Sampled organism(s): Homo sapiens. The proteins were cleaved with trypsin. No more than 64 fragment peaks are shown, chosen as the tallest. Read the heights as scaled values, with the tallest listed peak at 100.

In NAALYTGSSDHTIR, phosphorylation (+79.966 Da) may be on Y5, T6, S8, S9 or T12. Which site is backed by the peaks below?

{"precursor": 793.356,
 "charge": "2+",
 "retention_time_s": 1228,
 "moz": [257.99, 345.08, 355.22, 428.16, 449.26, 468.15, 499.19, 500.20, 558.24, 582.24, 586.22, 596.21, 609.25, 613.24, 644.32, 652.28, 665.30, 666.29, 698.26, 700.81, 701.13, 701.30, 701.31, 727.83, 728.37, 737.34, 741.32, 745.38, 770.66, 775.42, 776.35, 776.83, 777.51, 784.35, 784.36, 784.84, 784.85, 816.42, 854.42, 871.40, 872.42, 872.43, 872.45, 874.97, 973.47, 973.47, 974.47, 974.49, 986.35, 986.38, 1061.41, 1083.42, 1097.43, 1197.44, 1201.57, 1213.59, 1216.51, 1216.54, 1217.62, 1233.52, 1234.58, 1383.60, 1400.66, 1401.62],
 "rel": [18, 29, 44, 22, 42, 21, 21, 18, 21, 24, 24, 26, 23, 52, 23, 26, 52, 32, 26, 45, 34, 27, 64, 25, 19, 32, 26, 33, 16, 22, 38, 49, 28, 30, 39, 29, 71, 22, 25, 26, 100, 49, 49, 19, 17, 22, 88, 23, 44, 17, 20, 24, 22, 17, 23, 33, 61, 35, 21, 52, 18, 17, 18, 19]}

Y5 carries the modification: NAALY(+79.97)TGSSDHTIR. When tested against b5 at 613.24 and y9 at 973.47, the placement at Y5 holds and the placement at T6 does not. Modification at Y5 explains b5 at 613.24, y8 at 872.42 and y9 at 973.47; modification at S8 does not. There is a fit between b5 at 613.24, y6 at 728.37 and y8 at 872.42 and Y5, and none between b5 at 613.24, y6 at 728.37 and y8 at 872.42 and S9.

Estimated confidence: 99%
Annotated peaks:
m/z 728.37: y6
m/z 872.42: y8
m/z 973.47: y9
m/z 1216.51: y10
m/z 665.30: y11++
m/z 700.81: y12++
m/z 613.24: b5
m/z 1197.44: b11
m/z 854.42: y8-H2O
m/z 1383.60: y12-NH3
m/z 727.83: y13-NH3++
m/z 596.21: b5-NH3
m/z 784.35: precursor-H2O++
m/z 784.84: precursor-NH3++
m/z 499.19: int. AALY(+79.97)
m/z 701.31: y12++ M+1